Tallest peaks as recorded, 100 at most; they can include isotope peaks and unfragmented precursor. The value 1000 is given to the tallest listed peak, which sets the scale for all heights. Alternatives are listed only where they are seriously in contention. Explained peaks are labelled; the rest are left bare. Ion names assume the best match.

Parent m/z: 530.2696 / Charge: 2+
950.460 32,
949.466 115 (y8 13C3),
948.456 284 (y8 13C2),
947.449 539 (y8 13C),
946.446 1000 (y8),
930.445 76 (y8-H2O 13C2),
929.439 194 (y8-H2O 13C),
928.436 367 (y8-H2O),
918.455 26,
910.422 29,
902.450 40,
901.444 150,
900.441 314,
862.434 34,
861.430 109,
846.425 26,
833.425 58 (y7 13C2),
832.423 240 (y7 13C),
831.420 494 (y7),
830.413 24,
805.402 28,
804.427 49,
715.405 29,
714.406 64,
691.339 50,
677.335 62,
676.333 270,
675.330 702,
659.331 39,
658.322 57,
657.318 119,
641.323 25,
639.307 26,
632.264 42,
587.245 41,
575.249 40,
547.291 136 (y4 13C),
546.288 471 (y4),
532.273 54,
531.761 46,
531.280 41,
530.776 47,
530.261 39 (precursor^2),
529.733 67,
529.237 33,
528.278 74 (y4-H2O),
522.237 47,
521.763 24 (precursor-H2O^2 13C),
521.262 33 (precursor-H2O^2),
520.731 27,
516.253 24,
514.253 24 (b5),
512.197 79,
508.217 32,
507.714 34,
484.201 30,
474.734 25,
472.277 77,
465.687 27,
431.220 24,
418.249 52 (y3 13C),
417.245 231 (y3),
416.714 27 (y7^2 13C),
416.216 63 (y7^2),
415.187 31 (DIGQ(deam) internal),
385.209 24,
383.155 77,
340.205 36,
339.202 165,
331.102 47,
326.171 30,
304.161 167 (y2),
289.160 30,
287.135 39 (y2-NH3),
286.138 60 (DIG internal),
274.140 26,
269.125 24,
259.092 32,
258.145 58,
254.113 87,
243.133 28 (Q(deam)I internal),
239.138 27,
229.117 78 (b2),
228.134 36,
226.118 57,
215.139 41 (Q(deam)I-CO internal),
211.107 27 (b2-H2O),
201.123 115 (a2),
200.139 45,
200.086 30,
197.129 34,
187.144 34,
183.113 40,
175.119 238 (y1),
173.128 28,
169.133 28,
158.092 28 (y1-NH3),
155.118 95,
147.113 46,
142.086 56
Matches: {"LN(deam)DIGQ(deam)IQ(deam)R": "90%", "LN(deam)DGIQ(deam)IQ(deam)R": "10%"}
The peaks leave doubt about the order of one residue pair.
Mods: deamidation on N2, deamidation on Q6 and deamidation on Q8
Intensity explained: 55%
Precursor neutral mass: 1058.525 Da
Stretches of unproven order: D3-G5

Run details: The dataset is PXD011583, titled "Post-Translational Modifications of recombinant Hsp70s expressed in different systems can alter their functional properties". The study examines post-translational modifications (phosphorylation, ubiquitination, acetylation) of recombinant Hsp70 proteins produced in different expression systems, and whether these modifications alter their functional properties. Purified proteins were separated by SDS-PAGE and gel sections were analysed by LC-MS/MS with an inclusion list of predicted modified peptides. Sample details: extract: in-gel trypsin digest. Source instrument: Q Exactive.